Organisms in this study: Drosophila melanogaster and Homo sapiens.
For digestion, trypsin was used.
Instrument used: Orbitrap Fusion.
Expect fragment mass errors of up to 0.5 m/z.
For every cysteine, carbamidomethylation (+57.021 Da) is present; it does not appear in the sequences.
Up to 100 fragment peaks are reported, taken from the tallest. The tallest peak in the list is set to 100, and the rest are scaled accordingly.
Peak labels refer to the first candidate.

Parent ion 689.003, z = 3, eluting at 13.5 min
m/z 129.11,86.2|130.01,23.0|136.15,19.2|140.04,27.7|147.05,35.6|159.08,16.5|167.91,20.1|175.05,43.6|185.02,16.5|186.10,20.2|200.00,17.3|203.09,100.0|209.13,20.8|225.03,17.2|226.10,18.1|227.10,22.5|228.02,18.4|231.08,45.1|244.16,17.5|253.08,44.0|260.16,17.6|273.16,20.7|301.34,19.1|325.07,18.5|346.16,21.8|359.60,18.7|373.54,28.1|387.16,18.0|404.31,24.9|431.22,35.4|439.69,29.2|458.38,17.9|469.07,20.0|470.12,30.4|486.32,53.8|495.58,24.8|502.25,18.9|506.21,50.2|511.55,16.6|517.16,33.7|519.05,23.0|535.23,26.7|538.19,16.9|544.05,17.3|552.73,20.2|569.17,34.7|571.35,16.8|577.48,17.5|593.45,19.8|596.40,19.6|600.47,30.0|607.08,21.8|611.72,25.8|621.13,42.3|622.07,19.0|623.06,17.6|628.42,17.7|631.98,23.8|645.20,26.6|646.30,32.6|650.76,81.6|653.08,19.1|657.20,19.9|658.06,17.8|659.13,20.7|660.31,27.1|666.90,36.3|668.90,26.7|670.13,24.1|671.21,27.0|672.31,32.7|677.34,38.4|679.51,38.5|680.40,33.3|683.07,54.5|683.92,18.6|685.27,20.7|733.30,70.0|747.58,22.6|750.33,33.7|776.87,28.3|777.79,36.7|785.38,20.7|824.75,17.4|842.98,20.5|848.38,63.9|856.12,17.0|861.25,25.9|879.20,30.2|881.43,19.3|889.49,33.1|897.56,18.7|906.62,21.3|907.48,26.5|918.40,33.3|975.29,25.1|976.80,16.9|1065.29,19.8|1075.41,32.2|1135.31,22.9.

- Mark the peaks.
  175.05 [y1] | 225.03 [a2] | 253.08 [b2] | 387.16 [y3-NH3] | 404.31 [y3] | 431.22 [b7++] | 495.58 [b8++] | 517.16 [y4 or b13+++] | 538.19 [y9++] | 552.73 [b9++] | 646.30 [y5] | 650.76 [y16+++] | 660.31 [y11++] | 666.90 [b11++] | 683.07 [prec-H2O+++] | 733.30 [y6] | 785.38 [y13++] | 842.98 [y14++] | 848.38 [y7] | 861.25 [b7] | 1075.41 [y9]

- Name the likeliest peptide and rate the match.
  1. DHKDHIDENLDSELTKR (99%)

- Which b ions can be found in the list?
  b2, b7, b8, b9 and b11.

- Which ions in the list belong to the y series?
  y1, y3, y5, y6, y7, y9, y11, y13, y14 and y16.

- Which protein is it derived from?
  IP09819p (Dmel\CG15602, Q4QQ70, Drosophila melanogaster), residues 122 to 138.